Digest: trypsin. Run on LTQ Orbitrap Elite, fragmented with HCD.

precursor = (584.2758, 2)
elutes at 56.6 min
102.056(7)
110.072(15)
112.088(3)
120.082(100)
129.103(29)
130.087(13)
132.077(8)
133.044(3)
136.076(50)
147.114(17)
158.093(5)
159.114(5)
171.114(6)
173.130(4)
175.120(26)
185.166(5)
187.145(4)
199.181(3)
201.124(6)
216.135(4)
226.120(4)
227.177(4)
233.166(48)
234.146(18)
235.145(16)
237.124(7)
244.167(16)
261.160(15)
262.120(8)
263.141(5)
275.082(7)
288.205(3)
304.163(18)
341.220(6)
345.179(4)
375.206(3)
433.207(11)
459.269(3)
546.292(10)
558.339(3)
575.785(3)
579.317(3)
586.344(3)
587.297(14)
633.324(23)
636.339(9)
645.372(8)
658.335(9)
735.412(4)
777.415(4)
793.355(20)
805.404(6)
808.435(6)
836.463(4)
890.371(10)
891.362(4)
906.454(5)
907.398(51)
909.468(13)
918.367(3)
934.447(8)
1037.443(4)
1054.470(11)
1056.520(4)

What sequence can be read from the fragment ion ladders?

The 2+ precursor at m/z 584.2758 corresponds to a neutral mass of 1166.537 Da.

y series, read from the C-terminus, starting from water plus a proton (19.018):
y1 175.120: +156.102 = R
y2 304.163: +129.043 = E
y3 433.207: +129.044 = E
y4 546.292: +113.085 = L/I
y5 633.324: +87.032 = S
y6 793.355: +160.031 = C(+57.02)
y7 907.398: +114.043 = N
y8 1054.470: +147.072 = F
How far from the last y ion to MH+? 113.07 = L/I

Beginning at a proton (1.007), read the b ions from the N-terminus:
b2 261.160: +260.153 = possibly F + L/I
b3 375.206: +114.046 = N

The assignment is LFNC[Carbamidomethyl]SIEER, and calculation gives its mass as 1166.539 Da. Caveat: nothing in these steps tells L from I.

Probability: 0.90
Fragment matches:
- 175.120: y1
- 304.163: y2
- 433.207: y3
- 546.292: y4
- 633.324: y5
- 793.355: y6
- 907.398: y7
- 1054.470: y8
- 261.160: b2
- 375.206: b3
- 158.093: y1-NH3
- 890.371: y7-NH3
- 1037.443: y8-NH3
- 233.166: a2
- 173.130: int. SI-CO
- 201.124: int. SI
- 262.120: int. FN
- 275.082: int. NC[Carbamidomethyl]
- 102.056: Imm-E
- 112.088: Imm-R-NH3
- 120.082: Imm-F
- 133.044: Imm-C(cam)
Probable second peptide in the scan: RAPFDAFESK, 2+, precursor 584.30. Ions: y1 147.114, y2 234.146, b5 587.297, b6 658.335, b7 805.404, b8 934.447